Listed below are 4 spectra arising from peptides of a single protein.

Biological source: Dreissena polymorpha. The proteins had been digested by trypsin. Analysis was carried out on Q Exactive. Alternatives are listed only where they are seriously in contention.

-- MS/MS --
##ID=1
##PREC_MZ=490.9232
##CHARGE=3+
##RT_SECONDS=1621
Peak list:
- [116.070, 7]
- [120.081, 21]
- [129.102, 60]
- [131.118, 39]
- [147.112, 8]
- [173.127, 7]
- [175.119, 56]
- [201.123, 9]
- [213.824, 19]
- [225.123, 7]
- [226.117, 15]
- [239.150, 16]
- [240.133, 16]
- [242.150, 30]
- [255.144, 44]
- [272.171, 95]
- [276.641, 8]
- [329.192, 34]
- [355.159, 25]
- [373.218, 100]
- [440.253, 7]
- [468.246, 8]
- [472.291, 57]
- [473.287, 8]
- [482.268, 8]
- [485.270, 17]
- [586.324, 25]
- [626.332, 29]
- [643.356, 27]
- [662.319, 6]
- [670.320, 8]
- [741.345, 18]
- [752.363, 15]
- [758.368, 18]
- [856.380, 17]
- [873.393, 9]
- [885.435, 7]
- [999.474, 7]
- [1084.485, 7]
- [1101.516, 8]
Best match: LQKDIDDGNVTPR
P(correct): 99%
Other contenders: none found
Annotated peaks:
* 373.218 = y3
* 272.171 = y2
* 472.291 = y4
* 175.119 = y1
* 255.144 = y2-NH3
* 242.150 = b2
* 626.332 = y6-NH3
* 643.356 = y6
* 586.324 = y5
* 741.345 = y7-NH3
* 758.368 = y7
* 485.270 = b4
* 856.380 = y8-NH3
* 873.393 = y8
* 201.123 = internal VT
* 468.246 = b4-NH3
* 1101.516 = y10
* 1084.485 = y10-NH3
* 885.435 = b8
* 225.123 = b2-NH3
* 999.474 = b9
* 173.127 = internal VT-CO

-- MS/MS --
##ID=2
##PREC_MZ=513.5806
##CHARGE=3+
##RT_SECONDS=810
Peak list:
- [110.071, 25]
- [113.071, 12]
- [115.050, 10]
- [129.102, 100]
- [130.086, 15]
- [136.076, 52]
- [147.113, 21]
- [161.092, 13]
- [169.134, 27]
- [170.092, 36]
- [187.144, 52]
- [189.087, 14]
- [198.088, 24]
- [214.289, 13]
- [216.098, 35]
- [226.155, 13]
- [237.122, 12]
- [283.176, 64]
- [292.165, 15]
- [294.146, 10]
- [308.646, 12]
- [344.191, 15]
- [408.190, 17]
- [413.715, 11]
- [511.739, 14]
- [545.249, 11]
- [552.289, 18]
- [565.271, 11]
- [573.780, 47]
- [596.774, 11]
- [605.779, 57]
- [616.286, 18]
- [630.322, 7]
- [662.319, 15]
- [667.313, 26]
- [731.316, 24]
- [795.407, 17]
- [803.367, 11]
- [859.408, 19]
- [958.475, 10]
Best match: GGTISTYKDAHNM[Oxidation]K
P(correct): 99%
Other contenders: none found
Annotated peaks:
* 129.102 = y1-H2O
* 605.779 = y10++
* 136.076 = immonium Y
* 573.780 = y10-CH4SO++
* 216.098 = b3
* 667.313 = y6-CH4SO
* 110.071 = immonium H
* 731.316 = y6
* 198.088 = b3-H2O
* 147.113 = y1
* 859.408 = y7
* 616.286 = y5
* 552.289 = y5-CH4SO
* 795.407 = y7-CH4SO
* 408.190 = y3
* 292.165 = internal YK
* 344.191 = y3-CH4SO
* 130.086 = y1-NH3
* 662.319 = y11++
* 189.087 = internal ST
* 511.739 = y8++
* 161.092 = internal ST-CO
* 308.646 = y5++
* 545.249 = y4
* 596.774 = y10-H2O++
* 958.475 = y8-CH4SO
* 115.050 = b2
* 294.146 = y2
* 630.322 = y11-CH4SO++

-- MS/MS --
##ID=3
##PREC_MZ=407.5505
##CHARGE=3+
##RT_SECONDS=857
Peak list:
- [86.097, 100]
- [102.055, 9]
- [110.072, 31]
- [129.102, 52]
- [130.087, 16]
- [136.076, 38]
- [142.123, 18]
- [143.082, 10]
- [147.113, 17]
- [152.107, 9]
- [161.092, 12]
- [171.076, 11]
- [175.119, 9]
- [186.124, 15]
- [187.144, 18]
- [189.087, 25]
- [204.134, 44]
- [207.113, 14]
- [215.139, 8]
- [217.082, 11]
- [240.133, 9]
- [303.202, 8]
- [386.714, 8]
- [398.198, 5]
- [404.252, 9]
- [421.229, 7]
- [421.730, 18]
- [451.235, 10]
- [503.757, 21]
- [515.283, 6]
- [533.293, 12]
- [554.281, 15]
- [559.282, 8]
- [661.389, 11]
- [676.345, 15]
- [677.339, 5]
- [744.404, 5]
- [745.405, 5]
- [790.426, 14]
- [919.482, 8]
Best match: LTSEEKETVGK
P(correct): 99%
Other contenders: none found
Annotated peaks:
* 86.097 = immonium L/I
* 129.102 = y1-H2O
* 204.134 = y2
* 189.087 = internal TS
* 503.757 = y9++
* 187.144 = a2
* 147.113 = y1
* 130.087 = y1-NH3
* 186.124 = y2-H2O
* 554.281 = y10++
* 790.426 = y7
* 161.092 = internal TS-CO
* 533.293 = y5
* 171.076 = internal TS-H2O
* 217.082 = internal SE
* 661.389 = y6
* 451.235 = y8-H2O++
* 102.055 = immonium E
* 152.107 = y3++
* 404.252 = y4
* 919.482 = y8
* 386.714 = y7-H2O++
* 303.202 = y3
* 215.139 = b2
* 515.283 = y5-H2O

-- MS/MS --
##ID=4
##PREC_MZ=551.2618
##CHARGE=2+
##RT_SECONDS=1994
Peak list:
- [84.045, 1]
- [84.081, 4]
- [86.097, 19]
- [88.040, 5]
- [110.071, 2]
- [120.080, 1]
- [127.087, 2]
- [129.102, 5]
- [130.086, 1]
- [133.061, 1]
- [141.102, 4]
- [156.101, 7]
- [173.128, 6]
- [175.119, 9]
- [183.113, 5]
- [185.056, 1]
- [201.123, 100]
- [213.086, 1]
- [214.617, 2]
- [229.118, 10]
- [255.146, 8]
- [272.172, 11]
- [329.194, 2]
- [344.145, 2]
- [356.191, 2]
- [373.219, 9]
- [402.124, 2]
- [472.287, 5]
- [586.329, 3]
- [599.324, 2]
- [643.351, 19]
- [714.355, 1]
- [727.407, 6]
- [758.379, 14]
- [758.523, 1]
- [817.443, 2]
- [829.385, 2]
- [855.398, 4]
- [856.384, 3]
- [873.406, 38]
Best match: DIDDGNVTPR
P(correct): 99%
Other contenders: none found
Annotated peaks:
* 201.123 = a2
* 873.406 = y8
* 86.097 = immonium L/I
* 643.351 = y6
* 758.379 = y7
* 272.172 = y2
* 229.118 = b2
* 373.219 = y3
* 175.119 = y1
* 255.146 = y2-NH3
* 472.287 = y4
* 88.040 = a1
* 855.398 = y8-H2O
* 586.329 = y5
* 856.384 = y8-NH3
* 356.191 = y3-NH3
* 402.124 = internal DDGN
* 344.145 = b3

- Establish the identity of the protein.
  Tr-type G domain-containing protein (DPMN_107685, A0A9D4K7C8).

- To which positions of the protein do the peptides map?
  LTSEEKETVGK (317-327), GGTISTYKDAHNMK (476-489), LQKDIDDGNVTPR (607-619), DIDDGNVTPR (610-619).

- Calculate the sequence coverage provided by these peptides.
  They account for 38 of the protein's 689 residues (6%).